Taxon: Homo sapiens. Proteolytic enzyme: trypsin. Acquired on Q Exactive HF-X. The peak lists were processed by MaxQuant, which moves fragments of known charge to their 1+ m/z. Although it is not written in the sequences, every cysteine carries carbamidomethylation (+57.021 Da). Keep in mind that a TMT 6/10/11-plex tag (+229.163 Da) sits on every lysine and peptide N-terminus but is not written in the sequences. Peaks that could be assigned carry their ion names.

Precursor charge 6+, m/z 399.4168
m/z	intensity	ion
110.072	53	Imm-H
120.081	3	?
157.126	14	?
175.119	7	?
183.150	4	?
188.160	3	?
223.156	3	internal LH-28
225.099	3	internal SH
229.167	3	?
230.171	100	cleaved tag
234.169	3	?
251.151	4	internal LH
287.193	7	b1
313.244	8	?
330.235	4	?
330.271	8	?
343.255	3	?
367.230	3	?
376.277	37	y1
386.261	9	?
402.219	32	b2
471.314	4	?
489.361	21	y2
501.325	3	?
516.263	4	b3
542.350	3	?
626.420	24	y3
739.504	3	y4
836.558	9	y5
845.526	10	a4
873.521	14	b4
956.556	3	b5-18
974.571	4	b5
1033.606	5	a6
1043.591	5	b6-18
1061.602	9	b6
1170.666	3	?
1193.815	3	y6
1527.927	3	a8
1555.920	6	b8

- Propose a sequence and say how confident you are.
  1. GDNKTSHKPLHLK - 0.99

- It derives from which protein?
  Zinc finger MIZ domain-containing protein 1 (ZMIZ1, Q9ULJ6), residues 642 to 654.

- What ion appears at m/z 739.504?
  m/z 739.504 is assigned as y4, that is, the last 4 residues (LHLK), charge 1+.

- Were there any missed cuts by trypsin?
  No cut occurred after K4, so the count is 1.